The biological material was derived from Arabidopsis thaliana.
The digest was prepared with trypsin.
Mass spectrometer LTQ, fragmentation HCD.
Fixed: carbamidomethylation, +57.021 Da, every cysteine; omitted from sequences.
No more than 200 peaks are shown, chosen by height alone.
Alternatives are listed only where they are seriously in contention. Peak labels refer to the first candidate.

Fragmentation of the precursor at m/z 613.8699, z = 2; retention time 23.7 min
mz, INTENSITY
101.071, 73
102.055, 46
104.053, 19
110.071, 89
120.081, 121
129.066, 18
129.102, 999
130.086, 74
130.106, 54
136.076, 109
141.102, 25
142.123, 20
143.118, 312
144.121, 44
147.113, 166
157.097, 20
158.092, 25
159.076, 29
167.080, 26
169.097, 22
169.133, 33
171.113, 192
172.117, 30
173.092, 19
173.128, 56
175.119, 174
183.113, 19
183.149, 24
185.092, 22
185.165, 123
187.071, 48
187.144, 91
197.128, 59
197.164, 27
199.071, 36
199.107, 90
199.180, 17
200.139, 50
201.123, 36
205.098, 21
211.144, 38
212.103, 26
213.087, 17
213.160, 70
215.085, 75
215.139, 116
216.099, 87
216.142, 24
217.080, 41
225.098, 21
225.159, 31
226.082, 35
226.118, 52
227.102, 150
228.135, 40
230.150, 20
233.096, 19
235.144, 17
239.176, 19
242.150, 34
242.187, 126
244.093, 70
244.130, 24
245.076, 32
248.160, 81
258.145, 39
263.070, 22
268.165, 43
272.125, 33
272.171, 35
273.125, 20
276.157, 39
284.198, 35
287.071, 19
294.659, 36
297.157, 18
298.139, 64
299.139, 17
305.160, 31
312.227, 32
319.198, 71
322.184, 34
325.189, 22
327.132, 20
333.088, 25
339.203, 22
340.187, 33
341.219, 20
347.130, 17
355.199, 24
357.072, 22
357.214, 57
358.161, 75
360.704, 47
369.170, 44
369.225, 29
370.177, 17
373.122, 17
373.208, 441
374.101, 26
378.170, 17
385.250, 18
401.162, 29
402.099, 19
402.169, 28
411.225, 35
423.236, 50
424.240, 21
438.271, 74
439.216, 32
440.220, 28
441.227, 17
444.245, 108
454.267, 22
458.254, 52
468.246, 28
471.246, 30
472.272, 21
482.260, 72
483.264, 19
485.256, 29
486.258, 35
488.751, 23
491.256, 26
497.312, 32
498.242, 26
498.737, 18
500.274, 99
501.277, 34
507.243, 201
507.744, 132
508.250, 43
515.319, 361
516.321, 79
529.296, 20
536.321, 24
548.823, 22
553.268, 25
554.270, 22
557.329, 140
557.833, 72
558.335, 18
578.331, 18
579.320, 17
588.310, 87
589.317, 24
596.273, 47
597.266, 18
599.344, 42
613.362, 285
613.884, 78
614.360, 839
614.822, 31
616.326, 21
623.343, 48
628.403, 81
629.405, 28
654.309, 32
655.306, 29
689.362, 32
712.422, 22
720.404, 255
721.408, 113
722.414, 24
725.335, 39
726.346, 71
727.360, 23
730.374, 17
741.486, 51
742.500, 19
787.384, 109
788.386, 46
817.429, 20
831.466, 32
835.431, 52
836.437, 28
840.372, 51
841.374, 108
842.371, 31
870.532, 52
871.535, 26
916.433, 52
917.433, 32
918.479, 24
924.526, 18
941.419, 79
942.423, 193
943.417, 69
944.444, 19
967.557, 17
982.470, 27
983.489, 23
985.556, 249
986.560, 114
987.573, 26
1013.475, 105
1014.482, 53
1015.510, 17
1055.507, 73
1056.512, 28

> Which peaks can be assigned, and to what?
129.10: y1-H2O
515.32: y5
985.56: y9
147.11: y1
557.33: y10++
242.19: b2
986.56: y9 M+1
628.40: y6
248.16: y2
516.32: y5 M+1
130.09: y1-NH3
557.83: y10++ M+1
319.20: y3
357.21: b3
130.11: y1-H2O M+1
870.53: y8
741.49: y7
102.06: imm. E
599.34: b5
486.26: b4
340.19: b3-NH3
497.31: y5-H2O
225.16: b2-NH3
629.41: y6 M+1
468.25: b4-H2O
871.54: y8 M+1
339.20: b3-H2O
712.42: b6
230.15: y2-H2O
558.34: y10++ M+2

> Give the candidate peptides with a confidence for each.
LKDEIIPVATK (99%)

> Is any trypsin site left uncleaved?
1, namely after K2.

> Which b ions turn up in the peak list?
b2, b3, b4, b5 and b6.